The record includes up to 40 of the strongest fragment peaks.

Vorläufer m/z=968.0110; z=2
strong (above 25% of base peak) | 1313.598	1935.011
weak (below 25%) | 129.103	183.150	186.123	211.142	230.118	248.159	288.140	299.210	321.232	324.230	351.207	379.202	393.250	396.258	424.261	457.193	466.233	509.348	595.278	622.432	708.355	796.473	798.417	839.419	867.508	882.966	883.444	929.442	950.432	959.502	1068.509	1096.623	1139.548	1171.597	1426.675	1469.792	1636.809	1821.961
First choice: IGKPIIC[Propionamide]ATQMLESMTK
Conf.: very high
Mods: propionamide on C7; Molecular formula: C83H147N21O25S3; Mass error: +1.8 ppm; Matched intensity: 89%; Cleavages seen: 14 of 16; Neutral mass: 1934.007 Da; Residues the ladder does not order: T9-Q10, T16-K17
Fragment assignments: y1-H2O (129.103) | int GK (186.123) | y2 (248.159) | int IC[Propionamide] (288.140) | b3 (299.210) | int PII (324.230) | y3 (379.202) | b4 (396.258) | y4 (466.233) | b5 (509.348) | y5 (595.278) | b6 (622.432) | y6 (708.355) | b7 (796.473) | b8 (867.508) | y15²⁺ (882.966) | y8-NH3 (950.432) | prec-NH3²⁺ (959.502) | y9 (1068.509) | b10 (1096.623) | y10 (1139.548) | y11 (1313.598) | y12 (1426.675) | b13 (1469.792) | y14 (1636.809) | y16 (1821.961) | prec (1935.011)

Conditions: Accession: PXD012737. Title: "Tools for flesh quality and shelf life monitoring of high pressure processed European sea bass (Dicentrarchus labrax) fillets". Species sampled: Dicentrarchus labrax. Sample conditions: run type: pooled QC. The digest was prepared with trypsin. MS used: TripleTOF 5600.